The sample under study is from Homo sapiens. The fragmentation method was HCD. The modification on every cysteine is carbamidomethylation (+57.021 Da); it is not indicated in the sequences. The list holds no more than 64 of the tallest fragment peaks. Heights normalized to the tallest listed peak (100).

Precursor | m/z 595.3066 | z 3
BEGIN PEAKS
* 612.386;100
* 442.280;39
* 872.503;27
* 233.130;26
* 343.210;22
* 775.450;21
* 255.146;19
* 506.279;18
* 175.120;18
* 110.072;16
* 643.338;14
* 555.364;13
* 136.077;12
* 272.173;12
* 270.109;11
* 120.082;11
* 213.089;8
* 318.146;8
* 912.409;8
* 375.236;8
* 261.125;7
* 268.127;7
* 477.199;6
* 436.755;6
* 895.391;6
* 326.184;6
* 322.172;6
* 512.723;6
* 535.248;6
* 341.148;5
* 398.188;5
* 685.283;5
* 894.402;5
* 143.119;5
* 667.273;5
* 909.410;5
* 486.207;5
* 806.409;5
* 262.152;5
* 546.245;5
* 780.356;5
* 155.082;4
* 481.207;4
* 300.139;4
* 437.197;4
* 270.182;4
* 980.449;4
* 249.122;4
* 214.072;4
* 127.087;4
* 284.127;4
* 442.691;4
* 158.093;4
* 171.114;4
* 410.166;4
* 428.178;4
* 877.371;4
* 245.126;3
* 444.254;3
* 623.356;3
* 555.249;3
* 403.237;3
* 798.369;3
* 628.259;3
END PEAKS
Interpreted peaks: 127.09 a2 | 136.08 imm(Y) | 143.12 GL-CO internal | 155.08 b2 | 158.09 y1-NH3 | 171.11 GL internal | 175.12 y1 | 213.09 PD internal | 233.13 PY-CO internal | 255.15 y2-NH3 | 261.13 PY internal | 270.11 b3 | 270.18 GLV internal | 272.17 y2 | 284.13 PDA internal | 318.15 PYG internal | 326.18 y3-NH3 | 341.15 b4 | 343.21 y3 | 410.17 b5-H2O | 428.18 b5 | 436.76 y8²⁺ | 442.28 y4 | 481.21 b6-H2O | 555.36 y5 | 612.39 y6 | 628.26 b7 | 667.27 b8-H2O | 685.28 b8 | 775.45 y7 | 780.36 b9-H2O | 798.37 b9 | 806.41 y16-H2O²⁺ | 872.50 y8 | 894.40 b10-H2O | 895.39 b10-NH3 | 912.41 b10
Best hit: GPDASAEGLNPYGLVAPR (99%)
Modified residues: none
Molecular formula: C78H122N22O26
Theoretical neutral mass: 1782.8901 Da
Matched intensity: 73%
Neutral mass: 1782.898 Da
Order taken from the database: G1-P2, A6-E7